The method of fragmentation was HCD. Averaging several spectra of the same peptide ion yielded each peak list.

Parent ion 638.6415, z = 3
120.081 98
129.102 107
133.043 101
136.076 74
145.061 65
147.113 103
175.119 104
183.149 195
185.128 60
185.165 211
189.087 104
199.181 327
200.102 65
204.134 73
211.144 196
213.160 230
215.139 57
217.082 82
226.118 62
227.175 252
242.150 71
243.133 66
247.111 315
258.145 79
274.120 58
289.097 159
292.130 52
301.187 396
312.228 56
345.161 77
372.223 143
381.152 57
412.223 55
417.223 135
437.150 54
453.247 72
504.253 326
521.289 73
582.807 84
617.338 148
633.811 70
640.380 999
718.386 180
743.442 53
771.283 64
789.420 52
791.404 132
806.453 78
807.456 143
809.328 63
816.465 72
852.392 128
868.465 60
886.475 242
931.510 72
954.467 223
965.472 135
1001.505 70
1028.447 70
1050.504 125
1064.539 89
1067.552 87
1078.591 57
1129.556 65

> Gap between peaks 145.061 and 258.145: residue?
Peak-to-peak difference 113.084; matches leucine or isoleucine (L/I), residue mass 113.084.

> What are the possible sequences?
#1 SGLDGAFHQDPATLSGGQR | 0.99

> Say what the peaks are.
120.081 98 immonium F
129.102 107 none
133.043 101 none
136.076 74 none
145.061 65 b2
147.113 103 none
175.119 104 y1
183.149 195 none
185.128 60 none
185.165 211 none
189.087 104 none
199.181 327 none
200.102 65 none
204.134 73 none
211.144 196 none
213.160 230 none
215.139 57 none
217.082 82 none
226.118 62 none
227.175 252 none
242.150 71 none
243.133 66 none
247.111 315 none
258.145 79 b3
274.120 58 none
289.097 159 none
292.130 52 none
301.187 396 none
312.228 56 none
345.161 77 none
372.223 143 none
381.152 57 int. HQD
412.223 55 none
417.223 135 y4
437.150 54 none
453.247 72 none
504.253 326 y5
521.289 73 none
582.807 84 none
617.338 148 y6
633.811 70 y12(2+)
640.380 999 none
718.386 180 y7
743.442 53 none
771.283 64 none
789.420 52 y8
791.404 132 none
806.453 78 none
807.456 143 none
809.328 63 none
816.465 72 none
852.392 128 none
868.465 60 y9-H2O
886.475 242 y9
931.510 72 none
954.467 223 none
965.472 135 none
1001.505 70 y10
1028.447 70 b10
1050.504 125 none
1064.539 89 none
1067.552 87 none
1078.591 57 none
1129.556 65 y11

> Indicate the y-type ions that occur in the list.
y1, y4, y5, y6, y7, y8, y9, y10, y11 and y12.

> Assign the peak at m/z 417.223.
The peak at m/z 417.223 is y4: the last 4 residues (GGQR), charge 1+.

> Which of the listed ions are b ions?
b2, b3 and b10.